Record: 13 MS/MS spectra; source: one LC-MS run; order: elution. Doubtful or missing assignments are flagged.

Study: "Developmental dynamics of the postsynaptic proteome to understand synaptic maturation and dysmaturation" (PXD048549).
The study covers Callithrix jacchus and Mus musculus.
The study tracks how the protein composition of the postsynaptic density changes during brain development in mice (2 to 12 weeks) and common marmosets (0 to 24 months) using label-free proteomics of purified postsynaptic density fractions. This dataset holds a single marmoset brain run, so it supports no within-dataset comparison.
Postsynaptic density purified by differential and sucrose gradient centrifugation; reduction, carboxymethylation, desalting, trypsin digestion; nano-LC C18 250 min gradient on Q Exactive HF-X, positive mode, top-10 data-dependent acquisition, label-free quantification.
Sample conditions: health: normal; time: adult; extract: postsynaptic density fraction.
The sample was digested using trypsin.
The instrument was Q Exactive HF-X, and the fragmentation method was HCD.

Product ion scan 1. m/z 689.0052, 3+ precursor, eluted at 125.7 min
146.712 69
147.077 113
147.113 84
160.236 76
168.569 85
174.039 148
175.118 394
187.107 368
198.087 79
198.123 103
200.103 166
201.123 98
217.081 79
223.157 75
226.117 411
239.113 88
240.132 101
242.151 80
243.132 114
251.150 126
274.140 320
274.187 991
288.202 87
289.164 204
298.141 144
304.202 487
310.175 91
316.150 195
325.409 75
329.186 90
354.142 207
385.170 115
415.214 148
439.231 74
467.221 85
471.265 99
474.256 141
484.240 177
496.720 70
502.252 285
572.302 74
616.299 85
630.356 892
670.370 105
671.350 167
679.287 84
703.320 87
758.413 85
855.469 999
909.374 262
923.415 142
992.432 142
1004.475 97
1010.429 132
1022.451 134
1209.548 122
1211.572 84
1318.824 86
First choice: KASEEASYGSAQPQPTSVAR as its M+1 isotope
Conf.: 0.90
Interpreted peaks: y1 175.118, y6 630.356, y7 758.413, y8 855.469, b6 616.299, b7 703.320, b9 923.415, b10 1010.429, b12 1209.548, b10-H2O 992.432, b10-H2O^2 496.720

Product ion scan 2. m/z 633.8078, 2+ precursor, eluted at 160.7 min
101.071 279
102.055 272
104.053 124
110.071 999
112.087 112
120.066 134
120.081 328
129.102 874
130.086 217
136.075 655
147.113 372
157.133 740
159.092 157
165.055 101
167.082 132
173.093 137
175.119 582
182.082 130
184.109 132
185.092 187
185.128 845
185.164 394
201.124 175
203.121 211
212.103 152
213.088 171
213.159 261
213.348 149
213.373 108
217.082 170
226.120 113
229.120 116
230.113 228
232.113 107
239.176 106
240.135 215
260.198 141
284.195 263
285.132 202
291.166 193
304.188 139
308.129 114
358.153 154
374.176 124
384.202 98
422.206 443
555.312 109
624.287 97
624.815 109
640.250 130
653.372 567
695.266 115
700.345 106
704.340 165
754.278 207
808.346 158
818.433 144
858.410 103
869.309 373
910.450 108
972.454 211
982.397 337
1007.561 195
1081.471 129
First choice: HFVSQTTGNLY
Conf.: 0.75
Interpreted peaks: y1 182.082, b2 285.132, b3 384.202, b6 700.345, b8 858.410, b9 972.454, parent-H2O^2 624.815, Q immonium 101.071, H immonium 110.071, F immonium 120.081, Y immonium 136.075

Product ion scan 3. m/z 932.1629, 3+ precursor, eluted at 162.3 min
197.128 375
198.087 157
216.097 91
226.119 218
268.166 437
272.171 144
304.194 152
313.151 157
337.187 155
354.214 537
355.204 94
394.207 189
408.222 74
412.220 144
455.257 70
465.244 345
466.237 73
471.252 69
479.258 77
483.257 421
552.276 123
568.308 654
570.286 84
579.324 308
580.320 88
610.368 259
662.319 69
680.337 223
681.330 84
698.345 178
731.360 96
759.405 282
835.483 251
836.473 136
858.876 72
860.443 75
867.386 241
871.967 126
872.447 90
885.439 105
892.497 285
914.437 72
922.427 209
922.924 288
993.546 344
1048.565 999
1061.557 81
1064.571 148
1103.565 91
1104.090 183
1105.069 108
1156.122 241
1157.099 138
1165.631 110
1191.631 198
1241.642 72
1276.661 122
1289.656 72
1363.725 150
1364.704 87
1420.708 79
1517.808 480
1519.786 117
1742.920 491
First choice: GSAPVASQPAGKPQPGPTTATGPQPAGLPR as its M+1 isotope
Conf.: 0.99
Interpreted peaks: y2 272.171, y6 610.368, y8 835.483, y9 892.497, y10 993.546, y11 1064.571, y12 1165.631, y14 1363.725, y16 1517.808, y16^2 759.405, y18 1742.920, y18^2 871.967, y22^2 1048.565, y24^2 1156.122, y25^2 1191.631, b3 216.097, b4 313.151, b5 412.220, b6 483.257, b7 570.286, b8 698.345, b14 1276.661, y23-NH3^2 1104.090, b3-H2O 198.087, b5-H2O 394.207, b6-H2O 465.244, b7-H2O 552.276, b8-H2O 680.337, a6 455.257, int. PV 197.128, int. QP 226.119, int. APV 268.166, int. KPQ 354.214, int. PAGKPQ 579.324

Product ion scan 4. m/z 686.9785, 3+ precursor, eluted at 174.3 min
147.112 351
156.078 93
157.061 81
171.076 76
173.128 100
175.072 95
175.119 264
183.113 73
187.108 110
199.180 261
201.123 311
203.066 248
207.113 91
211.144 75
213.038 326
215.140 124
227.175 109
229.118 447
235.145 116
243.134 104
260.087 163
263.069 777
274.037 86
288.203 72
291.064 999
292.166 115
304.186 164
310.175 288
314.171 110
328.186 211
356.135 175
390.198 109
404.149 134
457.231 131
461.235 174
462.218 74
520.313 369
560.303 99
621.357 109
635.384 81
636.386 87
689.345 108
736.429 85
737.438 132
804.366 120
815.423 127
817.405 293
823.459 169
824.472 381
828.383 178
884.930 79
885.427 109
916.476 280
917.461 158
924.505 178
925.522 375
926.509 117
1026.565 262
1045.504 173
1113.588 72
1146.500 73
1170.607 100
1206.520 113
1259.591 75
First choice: C[+58.0055]ELTGYKGETC[+58.0055]HTPLYK
Conf.: 0.85
Interpreted peaks: y1 147.112, y2 310.175, y4 520.313, y5 621.357, y14^2 828.383, y15^2 884.930, b2 291.064, b3 404.149, y2-H2O 292.166, a2 263.069, y15^2 isotope 885.427

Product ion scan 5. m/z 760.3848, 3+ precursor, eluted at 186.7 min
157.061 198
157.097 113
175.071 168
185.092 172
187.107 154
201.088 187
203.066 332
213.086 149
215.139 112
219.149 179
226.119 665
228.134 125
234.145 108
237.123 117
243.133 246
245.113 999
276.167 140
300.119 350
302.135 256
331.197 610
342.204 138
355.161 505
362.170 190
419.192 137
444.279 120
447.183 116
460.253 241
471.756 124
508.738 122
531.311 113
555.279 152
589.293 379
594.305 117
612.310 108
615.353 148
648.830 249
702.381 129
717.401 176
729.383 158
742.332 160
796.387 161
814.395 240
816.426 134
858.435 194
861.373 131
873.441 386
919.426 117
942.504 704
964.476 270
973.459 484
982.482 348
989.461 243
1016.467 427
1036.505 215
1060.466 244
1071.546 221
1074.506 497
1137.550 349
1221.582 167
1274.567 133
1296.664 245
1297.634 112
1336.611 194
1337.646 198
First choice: EAVQKEEPAPQEPQWSLPSK as its M+1 isotope
Conf.: 0.99
Interpreted peaks: y2 234.145, y3 331.197, y4 444.279, y5 531.311, y6 717.401, y8 942.504, y8^2 471.756, y9 1071.546, y11 1296.664, y11^2 648.830, b2 201.088, b7 814.395, b9 982.482, y3-H2O^2 157.097, b7-H2O 796.387, b9-H2O 964.476, int. PQE 355.161, int. PQWSL 612.310

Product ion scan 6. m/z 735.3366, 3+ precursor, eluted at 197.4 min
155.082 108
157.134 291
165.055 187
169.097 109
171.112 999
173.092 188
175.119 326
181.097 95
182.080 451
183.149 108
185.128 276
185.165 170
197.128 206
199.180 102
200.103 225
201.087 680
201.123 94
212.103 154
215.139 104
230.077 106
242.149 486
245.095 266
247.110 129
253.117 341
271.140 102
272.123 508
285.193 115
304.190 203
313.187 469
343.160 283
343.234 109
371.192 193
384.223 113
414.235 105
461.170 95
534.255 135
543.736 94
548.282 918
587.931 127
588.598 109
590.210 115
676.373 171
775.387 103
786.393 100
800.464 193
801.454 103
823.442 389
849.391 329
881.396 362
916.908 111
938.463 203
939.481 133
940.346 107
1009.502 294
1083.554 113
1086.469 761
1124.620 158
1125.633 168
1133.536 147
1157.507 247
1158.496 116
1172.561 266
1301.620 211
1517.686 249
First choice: VAAEAPM[+15.9949]SEEYADFKPFER as its M+1 isotope
Conf.: 0.99
Interpreted peaks: y1 175.119, y4 548.282, y5 676.373, y6 823.442, y7 938.463, y8 1009.502, y9 1172.561, y10 1301.620, y12 1517.686, y14^2 881.396, y15^2 916.908, b2 171.112, b3 242.149, b4 371.192, y14-CH4SO^2 849.391, int. AAE 272.123, int. AAEA 343.160, int. PM[+15.9949]SE 461.170, int. PM[+15.9949]SEE 590.210

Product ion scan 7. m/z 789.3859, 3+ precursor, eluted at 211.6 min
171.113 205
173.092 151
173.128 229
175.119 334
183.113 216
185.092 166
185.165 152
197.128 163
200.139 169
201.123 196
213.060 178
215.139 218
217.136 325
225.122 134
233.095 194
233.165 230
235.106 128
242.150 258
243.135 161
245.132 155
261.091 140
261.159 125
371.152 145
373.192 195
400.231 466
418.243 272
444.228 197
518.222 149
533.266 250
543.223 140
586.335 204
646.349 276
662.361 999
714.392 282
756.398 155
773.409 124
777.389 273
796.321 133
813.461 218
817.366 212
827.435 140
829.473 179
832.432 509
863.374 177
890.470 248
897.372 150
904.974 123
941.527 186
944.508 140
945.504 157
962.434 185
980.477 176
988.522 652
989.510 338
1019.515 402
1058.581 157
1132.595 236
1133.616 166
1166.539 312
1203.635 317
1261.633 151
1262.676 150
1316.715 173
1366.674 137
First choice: VASEQSSQPTC[+58.0055]TVGVWIDVGSR as its M+2 isotope
Conf.: 0.90
Interpreted peaks: y1 175.119, y4 418.243, y5 533.266, y6 646.349, y7 832.432, y9 988.522, b2 171.113, b8 817.366, y4-H2O 400.231, y18-H2O^2 980.477

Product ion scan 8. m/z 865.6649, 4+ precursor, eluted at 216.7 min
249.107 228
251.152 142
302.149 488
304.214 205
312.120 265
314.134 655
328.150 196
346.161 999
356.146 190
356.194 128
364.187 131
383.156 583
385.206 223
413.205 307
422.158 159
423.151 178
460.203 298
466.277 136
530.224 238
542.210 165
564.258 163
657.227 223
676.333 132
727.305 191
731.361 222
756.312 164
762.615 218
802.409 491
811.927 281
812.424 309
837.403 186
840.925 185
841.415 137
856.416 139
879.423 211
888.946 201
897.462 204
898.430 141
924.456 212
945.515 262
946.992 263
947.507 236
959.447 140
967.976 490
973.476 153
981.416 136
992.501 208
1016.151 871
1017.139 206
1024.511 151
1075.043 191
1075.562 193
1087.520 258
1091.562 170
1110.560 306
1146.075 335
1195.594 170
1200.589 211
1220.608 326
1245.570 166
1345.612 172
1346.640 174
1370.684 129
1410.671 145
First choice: TDPVPEEGEDVAATISATETLSEEEREELRR as its M+1 isotope
Conf.: 0.90
Interpreted peaks: y14^2 888.946, y15^2 924.456, y16^2 967.976, y17^2 1024.511, y18^2 1075.043, y19^2 1110.560, y20^2 1146.075, y21^2 1195.594, y25^2 1410.671, y27^3 1016.151, b3 314.134, b4 413.205, y16-NH3^2 959.447, a4 385.206, int. PEE 356.146, int. PEEGE 542.210

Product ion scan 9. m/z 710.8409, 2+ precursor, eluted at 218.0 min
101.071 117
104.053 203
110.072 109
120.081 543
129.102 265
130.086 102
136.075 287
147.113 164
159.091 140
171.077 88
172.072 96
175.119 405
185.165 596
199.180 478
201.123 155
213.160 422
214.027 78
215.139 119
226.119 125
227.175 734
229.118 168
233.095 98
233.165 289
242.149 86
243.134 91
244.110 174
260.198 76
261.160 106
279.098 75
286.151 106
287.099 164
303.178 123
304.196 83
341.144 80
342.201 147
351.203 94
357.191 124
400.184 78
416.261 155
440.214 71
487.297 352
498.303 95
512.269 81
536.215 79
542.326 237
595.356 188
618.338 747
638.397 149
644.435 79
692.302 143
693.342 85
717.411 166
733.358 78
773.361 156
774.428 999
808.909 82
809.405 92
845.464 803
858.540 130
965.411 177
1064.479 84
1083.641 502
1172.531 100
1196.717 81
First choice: WGLVC[+58.0055]AGLADMAR
Conf.: 0.50
Interpreted peaks: y1 175.119, y7 733.358, y9 965.411, y10 1064.479, b2 244.110, b3 357.191, M immonium 104.053, W immonium 159.091

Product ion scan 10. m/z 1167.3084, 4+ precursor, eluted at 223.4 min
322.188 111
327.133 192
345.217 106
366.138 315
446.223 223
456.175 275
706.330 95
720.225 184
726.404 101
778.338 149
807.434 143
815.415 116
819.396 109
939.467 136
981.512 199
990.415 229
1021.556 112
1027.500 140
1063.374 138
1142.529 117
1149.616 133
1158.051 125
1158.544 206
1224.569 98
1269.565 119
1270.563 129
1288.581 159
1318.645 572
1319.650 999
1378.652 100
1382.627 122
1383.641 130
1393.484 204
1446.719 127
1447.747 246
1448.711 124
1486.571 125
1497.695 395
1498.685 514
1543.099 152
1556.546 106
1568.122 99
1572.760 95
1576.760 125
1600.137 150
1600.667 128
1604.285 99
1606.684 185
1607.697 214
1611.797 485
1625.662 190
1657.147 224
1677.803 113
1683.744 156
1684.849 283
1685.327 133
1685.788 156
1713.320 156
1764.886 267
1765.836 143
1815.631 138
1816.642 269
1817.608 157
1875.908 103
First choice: LKPRPHASDTAQFAGKEQTYYQGRHLGDTFGEDWQQTPFR as its M+2 isotope
Conf.: 0.15
Other possibilities: LKPRPHASDTAQFAGKEQ[+0.9840]TYYQGRHLGDTFGEDWQQTPFR as its M+1 isotope, probability 0.10; LKPRPHASDTAQ[+0.9840]FAGKEQTYYQGRHLGDTFGEDWQQTPFR as its M+1 isotope, probability 0.10; LKPRPHASDTAQFAGKEQTYYQ[+0.9840]GRHLGDTFGEDWQQTPFR as its M+1 isotope, probability 0.10
Deamidation and a 13C precursor both add about 1 Da.
Interpreted peaks for the first candidate: y2 322.188, y14 1683.744, y26^2 1572.760

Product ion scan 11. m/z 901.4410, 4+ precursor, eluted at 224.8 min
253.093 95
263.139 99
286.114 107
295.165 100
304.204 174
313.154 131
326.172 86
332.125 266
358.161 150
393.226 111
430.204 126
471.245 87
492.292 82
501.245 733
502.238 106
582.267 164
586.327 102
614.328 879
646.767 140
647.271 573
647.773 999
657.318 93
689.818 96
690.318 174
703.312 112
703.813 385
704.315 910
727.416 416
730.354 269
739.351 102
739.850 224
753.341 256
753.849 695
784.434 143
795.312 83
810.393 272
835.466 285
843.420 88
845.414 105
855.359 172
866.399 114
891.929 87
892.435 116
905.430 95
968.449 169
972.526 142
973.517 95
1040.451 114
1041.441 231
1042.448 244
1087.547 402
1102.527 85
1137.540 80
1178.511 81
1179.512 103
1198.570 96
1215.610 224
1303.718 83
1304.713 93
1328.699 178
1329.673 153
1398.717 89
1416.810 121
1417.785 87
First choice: AC[+58.0055]VIHGTDLKDFTSEQIDEILQN[+0.9840]HTEIVFAR as its M+1 isotope
Conf.: 0.90
Interpreted peaks: y3 393.226, y4 492.292, y7 835.466, y8 972.526, y9 1087.547, y10 1215.610, y11 1328.699, y14^2 843.420, b3 332.125, b5 582.267, b8 855.359, b9 968.449, b13^2 730.354, b20^2 1137.540, y10-NH3 1198.570, int. IDE 358.161, int. IDEI 471.245

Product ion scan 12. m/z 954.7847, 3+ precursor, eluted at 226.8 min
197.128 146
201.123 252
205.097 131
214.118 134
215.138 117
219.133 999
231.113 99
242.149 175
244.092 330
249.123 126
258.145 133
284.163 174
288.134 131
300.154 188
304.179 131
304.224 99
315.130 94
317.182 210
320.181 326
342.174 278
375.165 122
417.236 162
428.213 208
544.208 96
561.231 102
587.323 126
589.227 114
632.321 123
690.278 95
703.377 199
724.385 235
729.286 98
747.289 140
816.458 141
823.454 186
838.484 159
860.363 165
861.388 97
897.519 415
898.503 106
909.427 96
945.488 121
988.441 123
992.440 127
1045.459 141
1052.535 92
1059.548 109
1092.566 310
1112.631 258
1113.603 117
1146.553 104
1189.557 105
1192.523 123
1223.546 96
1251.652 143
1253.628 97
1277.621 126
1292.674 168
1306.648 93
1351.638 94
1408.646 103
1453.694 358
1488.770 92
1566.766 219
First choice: LADQC[+58.0055]TGLQGFLVFHSFGGGTGSGFTSL
Conf.: 0.90
Interpreted peaks: y2 219.133, y3 320.181, b3 300.154, b4 428.213, b5 589.227, b6 690.278, b7 747.289, b9 988.441, b10 1045.459, b11 1192.523, y2-H2O 201.123, b7-H2O 729.286, a5 561.231, int. ADQ 315.130

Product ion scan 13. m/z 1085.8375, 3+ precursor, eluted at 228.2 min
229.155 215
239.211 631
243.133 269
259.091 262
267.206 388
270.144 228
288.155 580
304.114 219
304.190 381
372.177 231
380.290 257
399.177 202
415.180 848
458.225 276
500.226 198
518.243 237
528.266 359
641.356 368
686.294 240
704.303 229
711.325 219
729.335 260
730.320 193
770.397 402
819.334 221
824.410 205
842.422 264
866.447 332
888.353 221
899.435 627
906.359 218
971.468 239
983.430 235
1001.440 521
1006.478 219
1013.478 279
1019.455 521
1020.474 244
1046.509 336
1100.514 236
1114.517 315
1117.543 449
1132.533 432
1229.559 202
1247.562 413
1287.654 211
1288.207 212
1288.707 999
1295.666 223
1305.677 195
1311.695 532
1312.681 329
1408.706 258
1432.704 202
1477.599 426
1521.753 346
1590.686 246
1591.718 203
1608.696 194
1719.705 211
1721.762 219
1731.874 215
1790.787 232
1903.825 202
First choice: TDSLTGEDSLLDC[+58.0055]SLLSNPTTDLLEEFAPT
Conf.: 0.90
Interpreted peaks: y3 288.155, b3 304.114, b5 518.243, b7 704.303, b8 819.334, b9 906.359, b10 1019.455, b11 1132.533, b12 1247.562, b15 1608.696, b16 1721.762, y3-H2O 270.144, y10-H2O 1117.543, b5-H2O 500.226, b7-H2O 686.294, b9-H2O 888.353, b10-H2O 1001.440, b11-H2O 1114.517, b12-H2O 1229.559, b14-H2O 1477.599, b15-H2O 1590.686, b17-H2O 1790.787, int. LEE 372.177, int. PTTD 415.180, int. PTTDL 528.266